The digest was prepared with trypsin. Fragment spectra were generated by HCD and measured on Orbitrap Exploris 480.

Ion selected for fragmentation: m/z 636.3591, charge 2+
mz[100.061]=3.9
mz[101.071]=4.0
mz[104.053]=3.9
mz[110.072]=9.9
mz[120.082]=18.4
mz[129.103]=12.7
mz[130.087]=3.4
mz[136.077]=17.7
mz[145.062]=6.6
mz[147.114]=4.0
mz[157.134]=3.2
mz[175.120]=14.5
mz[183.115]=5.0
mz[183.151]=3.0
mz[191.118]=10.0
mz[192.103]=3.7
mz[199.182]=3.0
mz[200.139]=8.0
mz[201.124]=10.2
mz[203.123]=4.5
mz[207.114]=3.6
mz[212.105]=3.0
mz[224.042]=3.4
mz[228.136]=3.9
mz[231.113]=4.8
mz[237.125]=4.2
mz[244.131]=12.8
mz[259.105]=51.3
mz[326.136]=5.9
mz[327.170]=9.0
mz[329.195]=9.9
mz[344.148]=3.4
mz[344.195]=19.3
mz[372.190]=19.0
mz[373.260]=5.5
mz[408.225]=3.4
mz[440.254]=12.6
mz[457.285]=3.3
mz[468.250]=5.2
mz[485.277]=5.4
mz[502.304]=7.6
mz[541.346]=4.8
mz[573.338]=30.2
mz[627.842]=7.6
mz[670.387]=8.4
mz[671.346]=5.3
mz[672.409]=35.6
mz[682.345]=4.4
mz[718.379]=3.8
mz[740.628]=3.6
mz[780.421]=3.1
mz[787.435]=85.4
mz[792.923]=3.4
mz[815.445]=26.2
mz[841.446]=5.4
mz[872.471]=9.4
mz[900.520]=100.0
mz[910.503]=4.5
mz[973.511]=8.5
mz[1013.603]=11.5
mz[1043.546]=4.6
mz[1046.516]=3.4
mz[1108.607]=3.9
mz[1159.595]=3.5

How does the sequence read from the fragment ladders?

The precursor sits at m/z 636.3591 with charge 2+, so the neutral mass is 1270.704 Da.

y series, C-terminal residue first, counted from water plus a proton (19.018):
y1 175.120: +156.102 = R
y3 373.260: +198.140 = tentatively V + V
y4 502.304: +129.044 = E
y5 573.338: +71.034 = A
y6 672.409: +99.071 = V
y7 787.435: +115.026 = D
y8 900.520: +113.085 = L/I
y9 1013.603: +113.083 = L/I
MH+ minus the last y ion: 258.11 = an unresolved gap

b ladder (N-terminus first), start = proton (1.007):
b2 145.062: +144.055 = perhaps G + S (order unknown)
b3 259.105: +114.043 = N
b4 372.190: +113.085 = L/I
b5 485.277: +113.087 = L/I

Combined: [144.055]NLLDVAE[198.140]R. These steps give only the mass of each gap. Read L as L or I.

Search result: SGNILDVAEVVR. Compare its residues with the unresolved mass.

144.055 = SG (calculated 144.053)
198.140 = VV (calculated 198.137)
Total: 1270.688 Da calculated, 1270.704 Da from the precursor.

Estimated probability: 99%
Fragment matches: {"175.120": "y1", "373.260": "y3", "502.304": "y4", "573.338": "y5", "672.409": "y6", "787.435": "y7", "900.520": "y8", "1013.603": "y9", "145.062": "b2", "259.105": "b3", "372.190": "b4", "485.277": "b5", "468.250": "b5-17", "682.345": "b7-17", "231.113": "a3", "344.195": "a4", "627.842": "precursor-17^2+", "200.139": "int(NI-28)", "228.136": "int(NI)"}